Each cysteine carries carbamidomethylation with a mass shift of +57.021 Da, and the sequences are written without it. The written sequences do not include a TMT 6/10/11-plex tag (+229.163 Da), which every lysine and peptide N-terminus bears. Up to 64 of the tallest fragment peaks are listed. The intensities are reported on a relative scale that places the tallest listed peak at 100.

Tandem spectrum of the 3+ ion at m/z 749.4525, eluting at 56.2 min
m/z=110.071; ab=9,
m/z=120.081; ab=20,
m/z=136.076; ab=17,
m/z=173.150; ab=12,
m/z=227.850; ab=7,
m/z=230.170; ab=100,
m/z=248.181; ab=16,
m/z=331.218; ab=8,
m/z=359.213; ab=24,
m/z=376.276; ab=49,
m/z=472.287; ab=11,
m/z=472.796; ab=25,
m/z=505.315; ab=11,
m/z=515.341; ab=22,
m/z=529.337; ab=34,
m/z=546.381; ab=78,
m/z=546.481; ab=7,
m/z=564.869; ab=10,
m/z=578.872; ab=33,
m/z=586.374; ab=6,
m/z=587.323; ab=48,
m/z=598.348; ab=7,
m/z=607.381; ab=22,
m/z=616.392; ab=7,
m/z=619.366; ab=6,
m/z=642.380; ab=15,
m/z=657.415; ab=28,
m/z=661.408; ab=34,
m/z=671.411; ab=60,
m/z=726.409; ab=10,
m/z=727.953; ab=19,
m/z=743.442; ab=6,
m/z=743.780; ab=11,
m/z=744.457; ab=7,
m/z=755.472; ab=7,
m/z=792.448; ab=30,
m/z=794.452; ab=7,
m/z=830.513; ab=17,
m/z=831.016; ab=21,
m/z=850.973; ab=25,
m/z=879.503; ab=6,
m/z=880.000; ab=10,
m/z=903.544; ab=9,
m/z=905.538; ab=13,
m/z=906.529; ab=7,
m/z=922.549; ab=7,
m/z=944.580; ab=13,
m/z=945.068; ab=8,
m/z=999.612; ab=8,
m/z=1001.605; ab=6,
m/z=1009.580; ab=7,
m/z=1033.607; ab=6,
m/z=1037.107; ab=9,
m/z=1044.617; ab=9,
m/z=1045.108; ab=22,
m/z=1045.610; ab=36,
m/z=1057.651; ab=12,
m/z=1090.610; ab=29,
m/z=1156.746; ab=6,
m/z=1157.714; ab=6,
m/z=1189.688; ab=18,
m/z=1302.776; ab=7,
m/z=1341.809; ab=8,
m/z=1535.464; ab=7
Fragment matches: 376.276 y1 +K, 546.381 y3 +GL, 661.408 y4 +D, 792.448 y5 +M, 905.538 y6 +L, 1090.610 y8 +GQ, 1189.688 y9 +V, 1302.776 y10 +I, 830.513 y11++ +K, 359.213 b1 +E, 587.323 b3 +ID, 944.580 b4 +K, 472.796 b4++, 1057.651 b5 +I, 529.337 b5++, 1156.746 b6 +V, 578.872 b6++, 607.381 b7++ +G, 1341.809 b8 +Q, 671.411 b8++, 727.953 b9++ +L, 879.503 b12++ +MDG, 331.218 a1, 743.442 parent-H2O+++, 743.780 parent-NH3+++, 586.374 internal IDK, 230.170 whole tag, 831.016 y11++ 13C, 880.000 b12++ 13C
Potential peptides:
1. EIDKIVGQLMDGLK - 99%
Calculated mass: 2245.3324 Da
Protein match: Autotaxin (ENPP2, Q13822)
Organism: Homo sapiens
Measured neutral mass: 2245.336 Da
Residues the ladder does not order: I2-D3

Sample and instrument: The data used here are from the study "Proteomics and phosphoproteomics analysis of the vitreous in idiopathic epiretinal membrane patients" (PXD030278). The sample analysed here came from Homo sapiens. Conditions of this sample: material: vitreous humor. enzyme=trypsin. These are HCD spectra acquired on Orbitrap Exploris 480.